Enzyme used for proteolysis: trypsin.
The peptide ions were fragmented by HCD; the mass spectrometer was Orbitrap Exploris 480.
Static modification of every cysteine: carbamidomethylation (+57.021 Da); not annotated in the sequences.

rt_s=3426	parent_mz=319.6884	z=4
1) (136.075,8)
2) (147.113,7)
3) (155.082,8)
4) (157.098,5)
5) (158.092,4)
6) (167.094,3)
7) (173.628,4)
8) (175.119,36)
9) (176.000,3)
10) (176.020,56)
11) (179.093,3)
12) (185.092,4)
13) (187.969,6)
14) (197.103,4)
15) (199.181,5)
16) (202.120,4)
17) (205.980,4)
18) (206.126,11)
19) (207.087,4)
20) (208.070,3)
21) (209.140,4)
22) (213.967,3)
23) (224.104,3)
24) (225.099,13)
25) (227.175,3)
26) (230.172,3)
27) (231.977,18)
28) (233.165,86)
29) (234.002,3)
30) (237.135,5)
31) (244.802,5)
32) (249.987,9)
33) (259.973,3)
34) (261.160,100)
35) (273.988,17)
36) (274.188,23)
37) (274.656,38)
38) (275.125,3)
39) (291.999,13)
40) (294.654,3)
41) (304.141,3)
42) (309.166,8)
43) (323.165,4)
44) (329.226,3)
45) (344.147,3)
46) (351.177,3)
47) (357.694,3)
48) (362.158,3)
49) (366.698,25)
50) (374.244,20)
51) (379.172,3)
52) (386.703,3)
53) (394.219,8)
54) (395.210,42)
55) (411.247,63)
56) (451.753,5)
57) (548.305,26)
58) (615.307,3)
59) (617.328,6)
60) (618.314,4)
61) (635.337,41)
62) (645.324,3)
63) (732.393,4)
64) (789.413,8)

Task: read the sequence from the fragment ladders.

Precursor neutral mass is 1274.724 Da (m/z 319.6884, charge state 4+).

The y-ion series, read from the C-terminus, with a start of 19.018 (water plus a proton):
y1 175.119: +156.101 = R
y2 274.188: +99.069 = V
y3 411.247: +137.059 = H
y4 548.305: +137.058 = H
y5 635.337: +87.032 = S
y6 732.393: +97.056 = P
y7 789.413: +57.020 = G
Spacing between the final y ion and MH+: 486.32 = an unread stretch

b series, read from the N-terminus, starting from a proton (1.007):
b2 261.160: +260.153 = perhaps F + L/I (order unknown)
b3 374.244: +113.084 = L/I

Across the two ladders, b 374.244 to the complement of y 789.413: 113.08 = L/I

Partial sequence: [gap 260.153]LLGPSHHVR. Read L as L or I.

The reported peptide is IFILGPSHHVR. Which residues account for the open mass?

IF weighs 260.152, for the gap of 260.153.
Peptide mass: 1274.725 Da (calculated).

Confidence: near certain
Ions assigned:
175.119: y1
274.188: y2
411.247: y3
206.126: y3 2+
548.305: y4
274.656: y4 2+
635.337: y5
732.393: y6
366.698: y6 2+
244.802: y6 3+
789.413: y7
395.210: y7 2+
451.753: y8 2+
261.160: b2
374.244: b3
158.092: y1-NH3
394.219: y3-NH3
617.328: y5-H2O
618.314: y5-NH3
309.166: y5-H2O 2+
357.694: y6-H2O 2+
233.165: a2
155.082: GP internal
157.098: PS-CO internal
185.092: PS internal
197.103: SH-CO internal
199.181: IL-CO internal
207.087: SH-H2O internal
209.140: HV-CO internal
225.099: SH internal
227.175: IL internal
237.135: HV internal
275.125: HH internal
344.147: SHH-H2O internal
362.158: SHH internal
379.172: GPSH internal